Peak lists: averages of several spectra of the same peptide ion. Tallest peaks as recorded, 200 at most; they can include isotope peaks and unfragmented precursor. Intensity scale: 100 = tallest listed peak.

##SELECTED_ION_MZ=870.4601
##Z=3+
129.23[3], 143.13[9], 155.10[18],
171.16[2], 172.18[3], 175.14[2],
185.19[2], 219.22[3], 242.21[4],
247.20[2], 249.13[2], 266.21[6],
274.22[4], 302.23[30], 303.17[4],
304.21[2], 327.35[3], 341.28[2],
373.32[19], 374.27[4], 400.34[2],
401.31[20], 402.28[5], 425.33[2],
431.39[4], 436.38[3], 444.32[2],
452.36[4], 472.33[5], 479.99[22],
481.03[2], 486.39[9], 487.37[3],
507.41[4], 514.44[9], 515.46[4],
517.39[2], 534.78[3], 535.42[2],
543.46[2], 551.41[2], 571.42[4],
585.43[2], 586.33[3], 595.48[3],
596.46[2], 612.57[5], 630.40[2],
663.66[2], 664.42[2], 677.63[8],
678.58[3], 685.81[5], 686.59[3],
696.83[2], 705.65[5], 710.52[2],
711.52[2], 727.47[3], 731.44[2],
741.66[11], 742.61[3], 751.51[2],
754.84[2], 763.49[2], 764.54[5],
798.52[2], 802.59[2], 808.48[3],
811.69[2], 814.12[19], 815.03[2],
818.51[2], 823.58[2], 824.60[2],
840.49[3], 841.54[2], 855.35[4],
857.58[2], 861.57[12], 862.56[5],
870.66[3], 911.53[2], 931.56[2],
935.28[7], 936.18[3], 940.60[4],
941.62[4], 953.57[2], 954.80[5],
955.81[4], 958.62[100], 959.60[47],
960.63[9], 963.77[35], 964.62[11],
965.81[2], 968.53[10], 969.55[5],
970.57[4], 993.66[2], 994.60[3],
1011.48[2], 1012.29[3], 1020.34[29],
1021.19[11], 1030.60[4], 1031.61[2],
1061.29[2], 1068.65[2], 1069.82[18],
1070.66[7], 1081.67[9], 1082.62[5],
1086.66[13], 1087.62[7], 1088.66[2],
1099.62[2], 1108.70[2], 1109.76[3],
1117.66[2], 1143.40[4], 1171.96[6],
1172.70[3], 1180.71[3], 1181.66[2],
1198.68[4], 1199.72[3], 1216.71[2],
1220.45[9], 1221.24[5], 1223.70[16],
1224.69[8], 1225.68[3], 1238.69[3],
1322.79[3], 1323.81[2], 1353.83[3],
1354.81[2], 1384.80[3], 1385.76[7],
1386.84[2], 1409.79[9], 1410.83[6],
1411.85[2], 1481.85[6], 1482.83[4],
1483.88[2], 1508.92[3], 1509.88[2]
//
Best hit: AVPGFVLGC[+57.0215]SLVSVHQPPSGLAGFGR (firm, 99%)
Modifications: carbamidomethylation on C9 | Monoisotopic mass: 2608.3584 Da | Matched intensity: 47% | Order not fixed by the main ion series: A1-V2, P3-F5, C9-L11, S19-L21, G23-G25
Annotated peaks: 175.14 [y1]; 436.38 [y4]; 507.41 [y5]; 764.54 [y8]; 861.57 [y9]; 958.62 [y10]; 479.99 [y10^2]; 1086.66 [y11]; 1223.70 [y12]; 1322.79 [y13]; 1409.79 [y14]; 705.65 [y14^2]; 1508.92 [y15]; 963.77 [y19^2]; 1020.34 [y20^2]; 1069.82 [y21^2]; 1220.45 [y24^2]; 814.12 [y24^3]; 171.16 [b2]; 472.33 [b5]; 571.42 [b6]; 741.66 [b8]; 940.60 [y10-H2O]; 941.62 [y10-NH3]; 1068.65 [y11-H2O]; 143.13 [a2]; 742.61 [b8+i]; 862.56 [y9+i]; 959.60 [y10+i]; 1224.69 [y12+i]; 1323.81 [y13+i]; 1410.83 [y14+i]; 1509.88 [y15+i]

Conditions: The specimen is from Zea mays. Fragmentation by HCD. Fragment masses are of low resolution, good to about 0.5 m/z.